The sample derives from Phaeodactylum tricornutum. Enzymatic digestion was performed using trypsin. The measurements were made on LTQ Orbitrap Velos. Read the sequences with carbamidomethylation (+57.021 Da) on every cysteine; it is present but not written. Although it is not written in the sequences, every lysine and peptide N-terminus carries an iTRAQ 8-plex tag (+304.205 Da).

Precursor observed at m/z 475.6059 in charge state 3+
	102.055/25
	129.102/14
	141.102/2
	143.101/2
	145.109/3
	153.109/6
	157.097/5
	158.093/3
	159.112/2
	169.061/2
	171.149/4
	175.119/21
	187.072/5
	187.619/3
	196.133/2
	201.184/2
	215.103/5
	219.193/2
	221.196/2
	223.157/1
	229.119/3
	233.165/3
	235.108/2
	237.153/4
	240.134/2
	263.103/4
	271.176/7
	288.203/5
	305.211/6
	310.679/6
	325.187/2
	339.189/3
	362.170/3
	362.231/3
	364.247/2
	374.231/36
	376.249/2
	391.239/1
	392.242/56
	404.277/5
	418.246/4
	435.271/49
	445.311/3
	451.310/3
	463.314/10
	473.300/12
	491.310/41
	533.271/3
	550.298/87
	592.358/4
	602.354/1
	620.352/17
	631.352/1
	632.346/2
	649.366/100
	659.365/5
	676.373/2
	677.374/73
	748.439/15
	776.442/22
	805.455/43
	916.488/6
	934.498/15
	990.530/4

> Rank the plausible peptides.
SVEGVVDFLR
Match confidence: 99%
Competing matches: nothing close

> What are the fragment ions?
E immonium (102.055), internal GV-28 (129.102), internal GV (157.097), y1-17 (158.093), internal EG-18 (169.061), y1 (175.119), internal EG (187.072), internal VD (215.103), internal VE (229.119), internal DF-28 (235.108), internal DF (263.103), y2-17 (271.176), y2 (288.203), whole tag (305.211), y5^2 (325.187), internal VDF (362.170), a1 (364.247), b1 (392.242), y3-17 (418.246), y3 (435.271), a2 (463.314), b2-18 (473.300), b2 (491.310), y4-17 (533.271), y4 (550.298), a3 (592.358), b3 (620.352), y5-18 (631.352), y5-17 (632.346), y5 (649.366), b4-18 (659.365), b4 (677.374), y6 (748.439), b5 (776.442), y7 (805.455), y8-18 (916.488), y8 (934.498), b7 (990.530)

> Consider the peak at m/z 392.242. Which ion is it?
It is b1 at m/z 392.242: the first residue (S), charge 1+.

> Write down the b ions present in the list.
b1, b2, b3, b4, b5 and b7.

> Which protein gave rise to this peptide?
protein disulfide-isomerase (PTTT1_LOCUS52572, A0A8J9SIK0), residues 103 to 112.